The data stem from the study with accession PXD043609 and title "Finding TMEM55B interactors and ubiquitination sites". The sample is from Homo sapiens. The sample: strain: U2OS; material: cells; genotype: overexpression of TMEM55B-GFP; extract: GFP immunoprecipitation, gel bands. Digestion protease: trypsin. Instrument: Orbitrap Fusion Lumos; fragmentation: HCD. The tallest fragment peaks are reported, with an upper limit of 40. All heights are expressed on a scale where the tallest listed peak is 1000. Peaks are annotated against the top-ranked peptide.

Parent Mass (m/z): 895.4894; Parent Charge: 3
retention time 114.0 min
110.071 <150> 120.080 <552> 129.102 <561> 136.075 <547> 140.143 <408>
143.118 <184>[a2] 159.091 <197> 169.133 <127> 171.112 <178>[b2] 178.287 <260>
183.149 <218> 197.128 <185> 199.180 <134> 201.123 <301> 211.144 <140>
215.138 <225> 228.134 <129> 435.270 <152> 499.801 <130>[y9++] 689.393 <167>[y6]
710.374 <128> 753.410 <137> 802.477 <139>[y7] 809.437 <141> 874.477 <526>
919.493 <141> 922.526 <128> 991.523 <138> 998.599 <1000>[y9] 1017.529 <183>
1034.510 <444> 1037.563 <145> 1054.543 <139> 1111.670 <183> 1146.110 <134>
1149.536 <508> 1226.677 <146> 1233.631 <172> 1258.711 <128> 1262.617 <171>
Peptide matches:
- AVEGPSTVLTTAVMTDLPVISNILSR	tentative
Precursor neutral mass: 2683.446 Da